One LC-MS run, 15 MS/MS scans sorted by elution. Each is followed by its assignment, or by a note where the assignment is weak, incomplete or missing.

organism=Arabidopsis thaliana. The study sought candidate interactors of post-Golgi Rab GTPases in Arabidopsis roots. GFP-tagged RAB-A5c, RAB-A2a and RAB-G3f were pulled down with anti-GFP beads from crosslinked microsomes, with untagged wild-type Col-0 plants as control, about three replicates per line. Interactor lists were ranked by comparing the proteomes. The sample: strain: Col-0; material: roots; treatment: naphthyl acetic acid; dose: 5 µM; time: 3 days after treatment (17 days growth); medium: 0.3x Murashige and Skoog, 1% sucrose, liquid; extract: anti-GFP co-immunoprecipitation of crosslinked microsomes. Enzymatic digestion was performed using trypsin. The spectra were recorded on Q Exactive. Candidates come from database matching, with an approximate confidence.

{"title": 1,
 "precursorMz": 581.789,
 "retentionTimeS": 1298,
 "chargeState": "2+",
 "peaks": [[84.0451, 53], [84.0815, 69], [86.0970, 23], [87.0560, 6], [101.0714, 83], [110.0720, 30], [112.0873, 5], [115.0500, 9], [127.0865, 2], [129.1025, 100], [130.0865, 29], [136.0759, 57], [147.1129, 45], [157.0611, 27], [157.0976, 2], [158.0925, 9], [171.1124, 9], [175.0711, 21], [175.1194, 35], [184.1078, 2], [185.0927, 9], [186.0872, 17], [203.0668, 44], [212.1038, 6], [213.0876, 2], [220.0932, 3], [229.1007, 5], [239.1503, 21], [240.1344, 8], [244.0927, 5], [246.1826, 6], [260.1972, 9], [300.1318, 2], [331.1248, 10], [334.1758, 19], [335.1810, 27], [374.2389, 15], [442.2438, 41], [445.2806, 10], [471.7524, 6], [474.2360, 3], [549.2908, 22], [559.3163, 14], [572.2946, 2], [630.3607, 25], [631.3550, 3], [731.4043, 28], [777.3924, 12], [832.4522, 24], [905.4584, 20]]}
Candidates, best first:
* SDQTTANANIK (near certain, 99%)
Molecular formula: C46H79N15O20 | Monoisotopic mass: 1161.5626 Da | Explained intensity: 60%
Ion assignments: y1 = 147.11; y2 = 260.20; y3 = 374.24; y4 = 445.28; y5 = 559.32; y6 = 630.36; y7 = 731.40; y8 = 832.45; b2 = 203.07; b3 = 331.12; y1-H2O = 129.10; y1-NH3 = 130.09; y9-H2O^2 = 471.75; a2 = 175.07; int NAN = 300.13; immonium Q-NH3 = 84.05; immonium K-NH3 = 84.08; immonium L/I = 86.10; immonium N = 87.06; immonium Q = 101.07

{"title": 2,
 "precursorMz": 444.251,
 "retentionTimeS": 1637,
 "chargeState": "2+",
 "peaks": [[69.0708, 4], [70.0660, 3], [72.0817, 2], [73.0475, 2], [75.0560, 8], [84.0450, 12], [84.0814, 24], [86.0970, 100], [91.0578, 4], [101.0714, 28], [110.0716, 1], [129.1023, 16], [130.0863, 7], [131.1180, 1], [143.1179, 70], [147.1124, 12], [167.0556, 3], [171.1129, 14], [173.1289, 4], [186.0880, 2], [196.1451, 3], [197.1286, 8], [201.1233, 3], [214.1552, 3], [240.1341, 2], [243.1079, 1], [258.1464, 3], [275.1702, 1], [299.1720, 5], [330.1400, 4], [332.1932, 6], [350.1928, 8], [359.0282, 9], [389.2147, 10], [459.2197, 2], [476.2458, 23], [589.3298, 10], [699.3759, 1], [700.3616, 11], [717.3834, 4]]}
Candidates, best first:
* GIQLSGGQK (near certain, 99%)
Molecular formula: C37H66N12O13 | Monoisotopic mass: 886.4872 Da | Explained intensity: 87%
Ion assignments: y1 = 147.11; y2 = 275.17; y3 = 332.19; y4 = 389.21; y5 = 476.25; y6 = 589.33; y7 = 717.38; b2 = 171.11; b3 = 299.17; y1-H2O = 129.10; y1-NH3 = 130.09; y2-NH3 = 258.15; y5-NH3 = 459.22; y7-H2O = 699.38; y7-NH3 = 700.36; y7-H2O^2 = 350.19; a2 = 143.12; int LS-CO = 173.13; int GQ = 186.09; int LS = 201.12; int GGQ = 243.11; int SGGQ = 330.14; immonium Q-NH3 = 84.05; immonium K-NH3 = 84.08; immonium L/I = 86.10; immonium Q = 101.07

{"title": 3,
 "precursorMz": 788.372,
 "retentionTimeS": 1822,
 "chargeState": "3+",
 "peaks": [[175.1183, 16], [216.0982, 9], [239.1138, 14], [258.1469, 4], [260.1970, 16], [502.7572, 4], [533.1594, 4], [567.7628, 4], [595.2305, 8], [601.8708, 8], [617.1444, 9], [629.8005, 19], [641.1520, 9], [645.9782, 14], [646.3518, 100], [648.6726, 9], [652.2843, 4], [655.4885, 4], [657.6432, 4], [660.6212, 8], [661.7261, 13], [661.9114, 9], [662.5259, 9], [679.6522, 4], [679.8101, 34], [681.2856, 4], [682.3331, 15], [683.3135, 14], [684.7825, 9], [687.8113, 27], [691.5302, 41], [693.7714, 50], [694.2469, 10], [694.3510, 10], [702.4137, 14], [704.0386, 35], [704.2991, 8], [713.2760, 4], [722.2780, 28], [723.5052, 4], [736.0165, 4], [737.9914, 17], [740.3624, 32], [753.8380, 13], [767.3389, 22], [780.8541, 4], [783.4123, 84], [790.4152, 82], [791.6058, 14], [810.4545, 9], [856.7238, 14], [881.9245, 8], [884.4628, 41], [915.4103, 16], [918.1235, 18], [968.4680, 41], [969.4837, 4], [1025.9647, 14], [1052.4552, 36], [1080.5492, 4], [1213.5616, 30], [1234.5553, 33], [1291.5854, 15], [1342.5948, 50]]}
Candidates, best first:
* TGGPN[Deamidated]GSIRNEEEHTHGANSGLK (very likely, 90%)
Molecular formula: C95H151N33O38 | Monoisotopic mass: 2362.0898 Da | Explained intensity: 34%
Ion assignments: y2 = 260.20; y7 = 646.35; y8 = 783.41; y9 = 884.46; y18^2 = 968.47; b3 = 216.10; b12 = 1213.56; b13 = 1342.59; b21^2 = 1052.46; y10-NH3^2 = 502.76; int GSI = 258.15

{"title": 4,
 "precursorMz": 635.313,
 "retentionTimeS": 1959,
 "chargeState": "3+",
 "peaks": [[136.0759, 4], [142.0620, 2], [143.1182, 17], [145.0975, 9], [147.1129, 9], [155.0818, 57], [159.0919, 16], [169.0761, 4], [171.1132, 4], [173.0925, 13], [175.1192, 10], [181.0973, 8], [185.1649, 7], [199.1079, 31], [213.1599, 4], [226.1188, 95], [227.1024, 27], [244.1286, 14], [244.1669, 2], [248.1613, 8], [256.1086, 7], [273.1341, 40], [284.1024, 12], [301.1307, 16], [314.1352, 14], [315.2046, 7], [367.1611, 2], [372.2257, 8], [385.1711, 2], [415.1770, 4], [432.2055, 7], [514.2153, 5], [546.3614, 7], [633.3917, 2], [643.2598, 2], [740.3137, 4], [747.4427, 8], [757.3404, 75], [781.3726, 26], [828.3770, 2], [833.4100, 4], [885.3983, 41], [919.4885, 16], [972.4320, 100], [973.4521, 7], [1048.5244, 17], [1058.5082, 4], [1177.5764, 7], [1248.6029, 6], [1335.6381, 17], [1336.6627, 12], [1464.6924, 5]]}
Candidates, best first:
* ATAVPESAEEGDNSGKLTK (near certain, 99%)
Molecular formula: C78H130N22O33 | Monoisotopic mass: 1902.9171 Da | Explained intensity: 41%
Ion assignments: y1 = 147.11; y2 = 248.16; y5 = 546.36; y6 = 633.39; y7 = 747.44; y9 = 919.49; y10 = 1048.52; y11 = 1177.58; y12 = 1248.60; y13 = 1335.64; y14 = 1464.69; y15^2 = 781.37; b2 = 173.09; b3 = 244.13; b2-H2O = 155.08; b3-H2O = 226.12; a2 = 145.10; int PES = 314.14; int PESA = 385.17; int PESAE = 514.22; int PESAEE = 643.26

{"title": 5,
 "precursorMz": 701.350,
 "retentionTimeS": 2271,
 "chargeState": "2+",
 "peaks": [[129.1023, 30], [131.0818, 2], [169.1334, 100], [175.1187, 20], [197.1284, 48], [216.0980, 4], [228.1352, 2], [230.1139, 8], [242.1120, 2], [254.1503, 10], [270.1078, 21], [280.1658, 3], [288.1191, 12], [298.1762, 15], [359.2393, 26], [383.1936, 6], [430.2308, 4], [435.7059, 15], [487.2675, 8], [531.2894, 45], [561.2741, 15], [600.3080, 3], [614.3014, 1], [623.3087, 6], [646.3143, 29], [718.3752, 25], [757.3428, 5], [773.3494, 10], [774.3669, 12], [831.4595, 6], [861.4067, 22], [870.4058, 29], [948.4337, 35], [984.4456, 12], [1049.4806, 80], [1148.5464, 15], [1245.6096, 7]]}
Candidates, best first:
* GVPVTSSQN[Deamidated]GDALR (near certain, 99%)
Molecular formula: C57H96N18O23 | Monoisotopic mass: 1400.6896 Da | Explained intensity: 74%
Ion assignments: y1 = 175.12; y3 = 359.24; y5 = 531.29; y6 = 646.31; y7 = 774.37; y8 = 861.41; y9 = 948.43; y10 = 1049.48; y11 = 1148.55; y12 = 1245.61; y12^2 = 623.31; b3 = 254.15; y7-NH3 = 757.34; y12-H2O^2 = 614.30; a2 = 129.10; int VP-CO = 169.13; int VP = 197.13; int SQ = 216.10; int PVT-H2O = 280.17; int PVT = 298.18

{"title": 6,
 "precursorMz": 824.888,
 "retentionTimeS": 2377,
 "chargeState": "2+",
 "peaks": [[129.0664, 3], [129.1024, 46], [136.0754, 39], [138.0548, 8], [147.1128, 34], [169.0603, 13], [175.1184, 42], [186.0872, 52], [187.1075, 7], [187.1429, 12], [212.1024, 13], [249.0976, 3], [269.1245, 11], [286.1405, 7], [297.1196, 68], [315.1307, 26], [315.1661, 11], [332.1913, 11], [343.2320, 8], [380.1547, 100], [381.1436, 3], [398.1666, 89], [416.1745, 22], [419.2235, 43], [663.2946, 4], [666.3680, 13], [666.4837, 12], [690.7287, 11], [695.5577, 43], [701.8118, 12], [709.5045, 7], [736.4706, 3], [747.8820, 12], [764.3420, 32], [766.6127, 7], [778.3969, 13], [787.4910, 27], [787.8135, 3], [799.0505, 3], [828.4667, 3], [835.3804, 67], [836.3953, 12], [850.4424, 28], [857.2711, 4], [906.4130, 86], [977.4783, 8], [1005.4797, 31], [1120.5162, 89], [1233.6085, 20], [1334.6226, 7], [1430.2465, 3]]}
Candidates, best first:
* EGQTIDVAATS[Formyl]ESNAK (very likely, 85%)
Molecular formula: C66H109N19O30 | Monoisotopic mass: 1647.7588 Da | Explained intensity: 61%
Ion assignments: y1 = 147.11; y3 = 332.19; y4 = 419.22; y6 = 663.29; y7 = 764.34; y8 = 835.38; y9 = 906.41; y10 = 1005.48; y11 = 1120.52; y12 = 1233.61; y13 = 1334.62; b3 = 315.13; b4 = 416.17; y1-H2O = 129.10; y3-NH3 = 315.17; b2-H2O = 169.06; b3-H2O = 297.12; b4-H2O = 398.17; int GQ = 186.09; int DVA = 286.14

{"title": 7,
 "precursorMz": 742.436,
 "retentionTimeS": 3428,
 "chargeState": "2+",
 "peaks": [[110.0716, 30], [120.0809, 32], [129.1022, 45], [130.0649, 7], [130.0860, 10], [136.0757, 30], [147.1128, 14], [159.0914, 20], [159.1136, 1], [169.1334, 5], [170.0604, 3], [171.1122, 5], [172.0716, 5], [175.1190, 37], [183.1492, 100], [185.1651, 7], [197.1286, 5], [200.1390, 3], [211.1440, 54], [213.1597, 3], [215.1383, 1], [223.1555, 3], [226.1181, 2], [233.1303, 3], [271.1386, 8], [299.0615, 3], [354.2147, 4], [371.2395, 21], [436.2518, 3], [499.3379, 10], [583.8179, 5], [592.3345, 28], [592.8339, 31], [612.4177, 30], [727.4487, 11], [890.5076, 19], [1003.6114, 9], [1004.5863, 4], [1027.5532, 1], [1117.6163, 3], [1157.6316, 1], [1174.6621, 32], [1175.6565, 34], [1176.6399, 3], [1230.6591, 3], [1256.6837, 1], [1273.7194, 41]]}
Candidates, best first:
* PIVGNLYDIKPVR (near certain, 99%)
Molecular formula: C69H114N18O18 | Monoisotopic mass: 1482.8558 Da | Explained intensity: 64%
Ion assignments: y1 = 175.12; y3 = 371.24; y4 = 499.34; y5 = 612.42; y6 = 727.45; y7 = 890.51; y8 = 1003.61; y9 = 1117.62; y10 = 1174.66; y11 = 1273.72; b2 = 211.14; y3-NH3 = 354.21; y10-NH3 = 1157.63; y11-NH3 = 1256.68; a2 = 183.15; int PV-CO = 169.13; int GN = 172.07; int IV-CO = 185.17; int PV = 197.13; int IV = 213.16; int VGN = 271.14; immonium Y = 136.08; y10 isotope = 1175.66

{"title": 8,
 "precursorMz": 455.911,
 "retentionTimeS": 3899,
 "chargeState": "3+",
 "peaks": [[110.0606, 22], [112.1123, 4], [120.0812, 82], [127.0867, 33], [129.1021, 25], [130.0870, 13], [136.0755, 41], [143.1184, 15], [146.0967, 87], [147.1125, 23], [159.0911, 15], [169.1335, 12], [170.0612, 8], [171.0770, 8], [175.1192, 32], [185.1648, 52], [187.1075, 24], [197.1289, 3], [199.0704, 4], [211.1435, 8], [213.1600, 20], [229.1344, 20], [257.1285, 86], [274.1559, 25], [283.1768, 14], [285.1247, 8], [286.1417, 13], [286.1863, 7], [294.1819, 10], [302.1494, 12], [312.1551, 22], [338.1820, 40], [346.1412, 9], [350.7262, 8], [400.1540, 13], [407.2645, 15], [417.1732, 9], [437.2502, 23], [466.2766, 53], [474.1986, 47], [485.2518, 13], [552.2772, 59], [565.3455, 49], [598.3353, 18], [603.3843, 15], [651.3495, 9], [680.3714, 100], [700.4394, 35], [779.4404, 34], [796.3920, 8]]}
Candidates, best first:
* [Delta:H(2)C(2)]-QFDGLVDVYRK (very likely, 90%)
Monoisotopic mass: 1364.7089 Da | Explained intensity: 52% | Taxon: Arabidopsis thaliana
Ion assignments: y1 = 147.11; y3 = 466.28; y4 = 565.35; y4^2 = 283.18; y5 = 680.37; y6 = 779.44; b2 = 302.15; b3 = 417.17; b4 = 474.20; y1-H2O = 129.10; y1-NH3 = 130.09; y2-NH3 = 286.19; b2-NH3 = 285.12; b3-NH3 = 400.15; a1 = 127.09; a2 = 274.16; int LV-CO = 185.16; int LV = 213.16; int DGL = 286.14; immonium F = 120.08; immonium Y = 136.08

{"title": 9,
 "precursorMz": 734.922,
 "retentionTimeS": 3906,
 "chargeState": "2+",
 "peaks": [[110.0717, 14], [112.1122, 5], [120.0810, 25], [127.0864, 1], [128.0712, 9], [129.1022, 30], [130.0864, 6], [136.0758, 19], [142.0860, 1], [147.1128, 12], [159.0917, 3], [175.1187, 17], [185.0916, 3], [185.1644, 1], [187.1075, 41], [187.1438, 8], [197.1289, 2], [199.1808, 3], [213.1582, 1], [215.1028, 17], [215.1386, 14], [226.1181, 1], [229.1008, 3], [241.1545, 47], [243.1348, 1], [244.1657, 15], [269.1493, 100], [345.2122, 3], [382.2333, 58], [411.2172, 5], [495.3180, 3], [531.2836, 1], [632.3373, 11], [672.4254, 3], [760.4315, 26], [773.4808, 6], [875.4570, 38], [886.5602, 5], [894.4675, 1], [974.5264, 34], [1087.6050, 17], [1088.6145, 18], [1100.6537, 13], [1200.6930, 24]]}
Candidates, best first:
* [Delta:H(2)C(2)]-IELLVDKTENLR (very likely, 85%)
Monoisotopic mass: 1467.8297 Da | Explained intensity: 71%
Ion assignments: y1 = 175.12; y4 = 531.28; y5 = 632.34; y6 = 760.43; y7 = 875.46; y8 = 974.53; y9 = 1087.61; y10 = 1200.69; b2 = 269.15; b3 = 382.23; b4 = 495.32; a1 = 112.11; a2 = 241.15; int LV-CO = 185.16; int VD-CO = 187.11; int LV = 213.16; int VD = 215.10; int EL-CO = 215.14; int EL = 243.13; y9 isotope = 1088.61

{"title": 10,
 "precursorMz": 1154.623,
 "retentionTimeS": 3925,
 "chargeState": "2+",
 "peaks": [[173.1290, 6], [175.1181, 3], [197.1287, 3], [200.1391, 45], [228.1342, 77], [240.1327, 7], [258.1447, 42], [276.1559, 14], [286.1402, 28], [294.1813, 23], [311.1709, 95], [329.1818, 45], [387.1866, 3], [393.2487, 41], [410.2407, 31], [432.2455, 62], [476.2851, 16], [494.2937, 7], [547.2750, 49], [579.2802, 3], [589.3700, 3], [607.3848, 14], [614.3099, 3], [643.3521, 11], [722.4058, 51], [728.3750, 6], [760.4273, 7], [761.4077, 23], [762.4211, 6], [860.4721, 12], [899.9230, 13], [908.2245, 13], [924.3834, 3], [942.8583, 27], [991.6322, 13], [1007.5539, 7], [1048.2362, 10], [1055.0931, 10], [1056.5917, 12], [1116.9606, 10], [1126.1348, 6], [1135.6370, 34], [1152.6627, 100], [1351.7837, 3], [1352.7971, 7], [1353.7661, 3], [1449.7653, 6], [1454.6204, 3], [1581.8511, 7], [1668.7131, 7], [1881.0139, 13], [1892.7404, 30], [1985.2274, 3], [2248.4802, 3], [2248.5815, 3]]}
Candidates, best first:
* NLTVGELNDAKPPVVTLN[Deamidated]GVEK (near certain, 99%)
Molecular formula: C101H170N26O35 | Monoisotopic mass: 2307.2322 Da | Explained intensity: 63%
Ion assignments: y2 = 276.16; y4 = 432.25; y5 = 547.28; y7 = 761.41; y8 = 860.47; y10 = 1056.59; y13 = 1352.80; y15 = 1581.85; y18 = 1881.01; b2 = 228.13; b3 = 329.18; b6 = 614.31; y2-H2O = 258.14; y11-H2O = 1135.64; b3-H2O = 311.17; b4-H2O = 410.24; a2 = 200.14; int PV = 197.13; int VGE = 286.14; int PPV = 294.18; int TVGE = 387.19; int PPVV = 393.25; int PPVVTL = 607.38

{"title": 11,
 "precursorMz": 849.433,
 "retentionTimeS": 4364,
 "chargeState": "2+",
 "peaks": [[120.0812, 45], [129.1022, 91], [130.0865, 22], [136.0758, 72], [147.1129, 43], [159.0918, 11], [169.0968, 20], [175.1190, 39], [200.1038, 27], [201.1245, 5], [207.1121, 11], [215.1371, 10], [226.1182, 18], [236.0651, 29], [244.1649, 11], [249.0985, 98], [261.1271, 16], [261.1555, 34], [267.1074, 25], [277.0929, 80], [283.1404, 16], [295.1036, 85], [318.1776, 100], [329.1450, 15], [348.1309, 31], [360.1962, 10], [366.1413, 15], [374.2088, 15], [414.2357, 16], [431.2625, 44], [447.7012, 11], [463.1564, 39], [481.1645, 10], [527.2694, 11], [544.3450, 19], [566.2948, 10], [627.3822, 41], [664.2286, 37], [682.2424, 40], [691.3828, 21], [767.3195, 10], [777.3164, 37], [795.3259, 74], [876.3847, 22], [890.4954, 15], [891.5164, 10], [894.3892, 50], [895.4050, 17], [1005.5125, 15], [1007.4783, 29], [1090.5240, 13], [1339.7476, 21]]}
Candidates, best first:
* [Acetyl]-DHADSNIVIM[Oxidation]LIGNK (very likely, 85%)
Molecular formula: C72H120N20O25S | Monoisotopic mass: 1696.8454 Da | Explained intensity: 66%
Ion assignments: y1 = 147.11; y2 = 261.16; y3 = 318.18; y4 = 431.26; y5 = 544.35; y6 = 691.38; b2 = 295.10; b3 = 366.14; b4 = 481.16; b6 = 682.24; b7 = 795.33; b8 = 894.39; b8^2 = 447.70; b9 = 1007.48; y1-H2O = 129.10; y1-NH3 = 130.09; y4-NH3 = 414.24; y6-CH4SO = 627.38; b2-H2O = 277.09; b3-H2O = 348.13; b4-H2O = 463.16; b6-H2O = 664.23; b7-H2O = 777.32; b8-H2O = 876.38; a2 = 267.11; int IM[Oxidation] = 261.13; int VIM[Oxidation] = 360.20; int IM[Oxidation]L = 374.21

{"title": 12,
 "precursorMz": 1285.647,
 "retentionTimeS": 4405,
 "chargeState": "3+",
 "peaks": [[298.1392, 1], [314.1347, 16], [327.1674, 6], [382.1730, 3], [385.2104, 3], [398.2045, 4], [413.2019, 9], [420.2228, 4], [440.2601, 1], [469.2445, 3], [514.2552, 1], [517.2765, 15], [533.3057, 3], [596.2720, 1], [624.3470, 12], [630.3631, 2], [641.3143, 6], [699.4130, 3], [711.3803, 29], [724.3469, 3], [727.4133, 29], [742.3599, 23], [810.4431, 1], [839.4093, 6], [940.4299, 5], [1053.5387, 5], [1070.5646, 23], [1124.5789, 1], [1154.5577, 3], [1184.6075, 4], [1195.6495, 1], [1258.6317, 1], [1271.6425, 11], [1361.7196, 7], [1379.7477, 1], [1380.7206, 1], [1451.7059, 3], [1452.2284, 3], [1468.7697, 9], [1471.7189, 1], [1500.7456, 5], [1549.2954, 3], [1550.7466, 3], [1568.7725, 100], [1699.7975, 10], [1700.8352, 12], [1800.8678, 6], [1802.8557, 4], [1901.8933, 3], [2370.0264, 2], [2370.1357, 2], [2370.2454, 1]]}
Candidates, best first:
* LDPTDVTPPPPQPIP[Oxidation]TGAAATTMPAESNPYVSPSPAPR picked at isotope +1 (likely, 70%)
* LDPTDVTPPPPQP[Oxidation]IPTGAAATTMPAESNPYVSPSPAPR picked at isotope +1 (long shot, 10%)
* LDPTDVTPPPPQPIPTGAAATTM[Oxidation]PAESNPYVSPSPAPR picked at isotope +1 (long shot, 5%)
Localization is not certain.
Ion assignments, assuming the first: y4 = 440.26; y6 = 624.35; y7 = 711.38; y8 = 810.44; y10 = 1070.56; y11 = 1184.61; y12 = 1271.64; y14 = 1471.72; y15 = 1568.77; y16 = 1699.80; y17 = 1800.87; y18 = 1901.89; b6 = 641.31; b7 = 742.36; b8 = 839.41; b12 = 1258.63; b14 = 1468.77; y10-NH3 = 1053.54; y15-H2O = 1550.75; b7-H2O = 724.35; int PAE = 298.14; int DPT = 314.13; int IP[Oxidation]TG = 385.21; int PTDV = 413.20; int PPPQ = 420.22; int PTDVT = 514.26; int PPPPQ = 517.28; int PPQPI = 533.31; int PAESNP = 596.27; int PPPQPI = 630.36

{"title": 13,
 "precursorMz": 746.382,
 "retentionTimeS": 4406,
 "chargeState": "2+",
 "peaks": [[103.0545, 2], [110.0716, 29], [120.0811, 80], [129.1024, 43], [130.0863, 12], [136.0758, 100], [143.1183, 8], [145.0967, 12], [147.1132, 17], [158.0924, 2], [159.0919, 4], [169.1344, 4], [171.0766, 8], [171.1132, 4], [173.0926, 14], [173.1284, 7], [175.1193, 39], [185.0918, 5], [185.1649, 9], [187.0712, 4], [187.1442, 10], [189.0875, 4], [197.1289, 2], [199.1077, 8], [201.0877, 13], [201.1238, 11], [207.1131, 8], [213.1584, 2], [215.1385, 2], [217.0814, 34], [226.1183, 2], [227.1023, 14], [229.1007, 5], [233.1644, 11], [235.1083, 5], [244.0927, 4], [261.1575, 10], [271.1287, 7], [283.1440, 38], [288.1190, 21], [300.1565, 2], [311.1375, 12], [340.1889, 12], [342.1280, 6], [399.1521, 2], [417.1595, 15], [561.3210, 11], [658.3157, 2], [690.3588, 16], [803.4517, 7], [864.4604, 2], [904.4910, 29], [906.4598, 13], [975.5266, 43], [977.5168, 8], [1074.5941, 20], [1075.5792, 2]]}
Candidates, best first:
* TDAEVATIEAAMLR picked at isotope +1 (near certain, 99%)
Molecular formula: C62H107N17O23S | Monoisotopic mass: 1489.7446 Da | Explained intensity: 30%
Ion assignments: y1 = 175.12; y5 = 561.32; y6 = 690.36; y7 = 803.45; y8 = 904.49; y9 = 975.53; y10 = 1074.59; b2 = 217.08; b3 = 288.12; b4 = 417.16; y1-NH3 = 158.09; b4-H2O = 399.15; a2 = 189.09; int AEV = 300.16

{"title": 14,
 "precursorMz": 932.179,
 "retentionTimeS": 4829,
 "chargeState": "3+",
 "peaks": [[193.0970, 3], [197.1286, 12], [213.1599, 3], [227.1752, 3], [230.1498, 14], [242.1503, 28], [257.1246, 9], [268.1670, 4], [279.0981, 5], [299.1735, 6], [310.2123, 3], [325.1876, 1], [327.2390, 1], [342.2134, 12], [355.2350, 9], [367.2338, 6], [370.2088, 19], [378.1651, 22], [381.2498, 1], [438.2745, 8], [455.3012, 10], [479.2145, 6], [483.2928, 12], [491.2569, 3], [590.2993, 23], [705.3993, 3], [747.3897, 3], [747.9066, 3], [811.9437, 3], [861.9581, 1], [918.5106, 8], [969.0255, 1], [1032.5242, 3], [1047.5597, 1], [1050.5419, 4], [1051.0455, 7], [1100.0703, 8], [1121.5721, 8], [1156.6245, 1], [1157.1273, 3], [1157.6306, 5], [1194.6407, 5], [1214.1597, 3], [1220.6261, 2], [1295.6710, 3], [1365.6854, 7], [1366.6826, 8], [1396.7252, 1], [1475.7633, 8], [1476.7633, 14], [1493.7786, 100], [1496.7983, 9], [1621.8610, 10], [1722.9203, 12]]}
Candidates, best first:
* GALGALLVYDVTKPTTFENVSRW[Oxidation]LK (likely, 70%)
Ion assignments: y5 = 705.40; y7 = 918.51; y8 = 1047.56; y9 = 1194.64; y10 = 1295.67; y11 = 1396.73; y12 = 1493.78; y12^2 = 747.39; y13 = 1621.86; y14 = 1722.92; y14^2 = 861.96; y16^2 = 969.03; y17^2 = 1050.54; y18^2 = 1100.07; y19^2 = 1156.62; b3 = 242.15; b4 = 299.17; b5 = 370.21; b6 = 483.29; y12-H2O = 1475.76; y12-NH3 = 1476.76; a5 = 342.21; a6 = 455.30; int LV = 213.16; int LL = 227.18; int TK = 230.15; int YD = 279.10; int LGAL = 355.24; int VYD = 378.17; int YDVT = 479.21; y17^2 isotope = 1051.05; y19^2 isotope = 1157.13; y19^2 2nd isotope = 1157.63

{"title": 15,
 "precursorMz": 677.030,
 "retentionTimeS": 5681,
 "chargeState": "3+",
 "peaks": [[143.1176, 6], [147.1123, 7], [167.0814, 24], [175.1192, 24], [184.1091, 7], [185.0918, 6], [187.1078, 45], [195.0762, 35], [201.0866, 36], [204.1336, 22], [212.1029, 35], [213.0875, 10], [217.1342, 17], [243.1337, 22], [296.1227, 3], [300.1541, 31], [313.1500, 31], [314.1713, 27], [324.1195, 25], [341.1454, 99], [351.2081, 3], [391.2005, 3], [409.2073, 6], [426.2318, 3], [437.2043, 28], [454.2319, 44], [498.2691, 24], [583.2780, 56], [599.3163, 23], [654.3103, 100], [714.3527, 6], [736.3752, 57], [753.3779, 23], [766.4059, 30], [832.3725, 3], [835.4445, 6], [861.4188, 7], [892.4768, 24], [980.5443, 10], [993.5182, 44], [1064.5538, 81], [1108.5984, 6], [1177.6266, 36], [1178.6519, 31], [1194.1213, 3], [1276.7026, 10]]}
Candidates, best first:
* [Delta:H(2)C(2)]-QGEIEAVVIATGVHTFFGK (very likely, 85%)
Monoisotopic mass: 2028.0680 Da | Explained intensity: 86%
Ion assignments: y1 = 147.11; y2 = 204.13; y3 = 351.21; y4 = 498.27; y5 = 599.32; y6 = 736.38; y7 = 835.44; y8 = 892.48; y9 = 993.52; y10 = 1064.55; y11 = 1177.63; y12 = 1276.70; b2 = 212.10; b3 = 341.15; b4 = 454.23; b5 = 583.28; b6 = 654.31; b7 = 753.38; b15^2 = 766.41; y2-NH3 = 187.11; b2-NH3 = 195.08; b3-NH3 = 324.12; b4-NH3 = 437.20; a2 = 184.11; a3 = 313.15; a4 = 426.23; int EA = 201.09; int EI = 243.13; int GEI = 300.15; int IEA = 314.17